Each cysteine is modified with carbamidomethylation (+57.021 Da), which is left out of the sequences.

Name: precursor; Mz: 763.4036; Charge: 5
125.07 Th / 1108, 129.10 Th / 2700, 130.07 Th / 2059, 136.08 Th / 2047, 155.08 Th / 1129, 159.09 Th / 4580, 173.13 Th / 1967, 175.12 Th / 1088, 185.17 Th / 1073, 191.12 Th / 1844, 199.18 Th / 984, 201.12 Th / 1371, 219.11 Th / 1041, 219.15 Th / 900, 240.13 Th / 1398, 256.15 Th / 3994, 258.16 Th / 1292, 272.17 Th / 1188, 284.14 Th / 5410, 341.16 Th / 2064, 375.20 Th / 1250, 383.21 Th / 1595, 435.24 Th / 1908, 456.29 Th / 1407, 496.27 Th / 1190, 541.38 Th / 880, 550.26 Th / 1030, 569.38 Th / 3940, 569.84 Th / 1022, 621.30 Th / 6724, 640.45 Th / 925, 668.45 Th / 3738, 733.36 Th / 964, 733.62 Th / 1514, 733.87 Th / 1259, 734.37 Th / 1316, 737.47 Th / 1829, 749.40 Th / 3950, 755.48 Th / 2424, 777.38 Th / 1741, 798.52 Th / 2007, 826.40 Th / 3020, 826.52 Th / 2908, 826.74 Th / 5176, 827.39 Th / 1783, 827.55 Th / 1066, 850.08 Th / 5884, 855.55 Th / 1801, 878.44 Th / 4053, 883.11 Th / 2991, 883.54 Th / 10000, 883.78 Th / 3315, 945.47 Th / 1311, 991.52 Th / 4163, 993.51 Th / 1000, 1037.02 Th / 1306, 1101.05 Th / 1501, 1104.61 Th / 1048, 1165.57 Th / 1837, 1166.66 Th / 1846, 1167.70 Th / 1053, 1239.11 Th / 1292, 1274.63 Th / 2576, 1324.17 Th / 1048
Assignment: VRSIIVSAGPWVAFEQSNFRGEMFILEKGEYPR (high, 90%)
PTMs: none; Calculated mass: 3811.9508 Da; Mass error: +8.1 ppm; Explained intensity: 80%; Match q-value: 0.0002; Measured neutral mass: 3811.982 Da; Residues whose order the peaks leave open: V1-I4, P10-W11, S17-F24, G29-E30
Ions assigned: [(136.08, "imm Y"), (155.08, "int(GP)"), (159.09, "imm W"), (173.13, "int(SI-CO)"), (175.12, "y_1"), (191.12, "int(AF-CO)"), (201.12, "int(SI)"), (219.11, "int(AF)"), (256.15, "int(PW-CO)"), (272.17, "y_2"), (284.14, "int(PW)"), (341.16, "int(GPW)"), (375.20, "y_6²⁺"), (383.21, "int(PWV)"), (435.24, "y_3"), (456.29, "b_4"), (496.27, "y_8²⁺"), (541.38, "a_5"), (569.38, "b_5"), (621.30, "y_5"), (640.45, "a_6"), (668.45, "b_6"), (734.37, "y_18³⁺"), (737.47, "b_7-H2O"), (749.40, "y_6"), (755.48, "b_7"), (777.38, "y_19³⁺"), (798.52, "a_8"), (826.40, "y_20³⁺"), (826.52, "b_8"), (826.74, "y_20³⁺ 13C"), (850.08, "y_21³⁺"), (855.55, "a_9"), (878.44, "y_7"), (883.11, "y_22³⁺"), (883.54, "b_9"), (991.52, "y_8"), (1037.02, "y_17²⁺"), (1101.05, "y_18²⁺"), (1104.61, "y_9"), (1165.57, "y_19²⁺"), (1239.11, "y_20²⁺"), (1274.63, "y_21²⁺"), (1324.17, "y_22²⁺")]

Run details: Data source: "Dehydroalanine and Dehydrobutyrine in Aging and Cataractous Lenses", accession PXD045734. The specimen is from Homo sapiens. Conditions of this sample: material: lens fiber cells; extract: urea-soluble fraction. The protein sample was treated with trypsin for digestion. Fragmentation: HCD; instrument: Q Exactive.